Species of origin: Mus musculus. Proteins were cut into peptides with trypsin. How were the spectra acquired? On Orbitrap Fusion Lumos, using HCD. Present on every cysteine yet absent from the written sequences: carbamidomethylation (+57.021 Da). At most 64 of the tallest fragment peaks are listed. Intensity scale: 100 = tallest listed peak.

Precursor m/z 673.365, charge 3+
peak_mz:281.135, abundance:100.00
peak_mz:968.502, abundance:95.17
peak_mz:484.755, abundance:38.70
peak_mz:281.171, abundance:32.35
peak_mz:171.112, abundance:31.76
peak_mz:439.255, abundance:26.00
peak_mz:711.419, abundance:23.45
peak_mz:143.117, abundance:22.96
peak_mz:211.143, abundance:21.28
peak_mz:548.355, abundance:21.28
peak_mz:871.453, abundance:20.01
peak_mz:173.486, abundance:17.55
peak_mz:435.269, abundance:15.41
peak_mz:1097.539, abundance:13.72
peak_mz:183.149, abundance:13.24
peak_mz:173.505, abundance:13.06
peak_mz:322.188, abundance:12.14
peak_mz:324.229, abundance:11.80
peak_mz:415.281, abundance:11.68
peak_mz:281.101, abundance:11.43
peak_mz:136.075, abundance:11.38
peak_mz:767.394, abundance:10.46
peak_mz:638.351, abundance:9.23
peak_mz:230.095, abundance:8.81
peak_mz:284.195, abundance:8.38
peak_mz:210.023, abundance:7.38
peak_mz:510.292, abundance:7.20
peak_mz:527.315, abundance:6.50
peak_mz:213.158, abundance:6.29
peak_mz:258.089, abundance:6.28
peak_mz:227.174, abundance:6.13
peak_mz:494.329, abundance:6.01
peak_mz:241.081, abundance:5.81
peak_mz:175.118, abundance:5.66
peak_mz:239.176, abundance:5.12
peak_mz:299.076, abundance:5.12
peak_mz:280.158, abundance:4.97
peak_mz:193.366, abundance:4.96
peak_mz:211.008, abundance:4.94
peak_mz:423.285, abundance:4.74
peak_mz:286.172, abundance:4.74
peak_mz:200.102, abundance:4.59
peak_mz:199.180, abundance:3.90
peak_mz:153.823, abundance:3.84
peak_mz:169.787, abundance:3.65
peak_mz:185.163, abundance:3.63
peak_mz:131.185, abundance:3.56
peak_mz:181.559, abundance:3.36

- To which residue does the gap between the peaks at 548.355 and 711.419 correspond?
  Gap 163.064: tyrosine (Y), residue mass 163.063.

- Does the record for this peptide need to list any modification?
  Nope.

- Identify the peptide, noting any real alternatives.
  AVLPLLDAQEPCYLLFR, firm, 99%

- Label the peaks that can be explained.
  y1	175.118
y2	322.188
y3	435.269
y4	548.355
y5	711.419
y6	871.453
y7	968.502
y7^2	484.755
y8	1097.539
b2	171.112
b3	284.195
b5	494.329
a2	143.117
LP-CO internal	183.149
VL-CO internal	185.163
LL-CO internal	199.180
AQ internal	200.102
LP internal	211.143
VL internal	213.158
LL internal	227.174
PC-CO internal	230.095
PC internal	258.089
LPL internal	324.229
PLLD internal	439.255
PLLDA internal	510.292
PLLDAQ internal	638.351
immonium Y	136.075

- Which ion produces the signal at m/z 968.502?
  At m/z 968.502 the ion is y7, which denotes the last 7 residues (PCYLLFR), charge 1+.

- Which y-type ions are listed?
  y1, y2, y3, y4, y5, y6, y7 and y8.

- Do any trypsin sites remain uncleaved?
  There are none.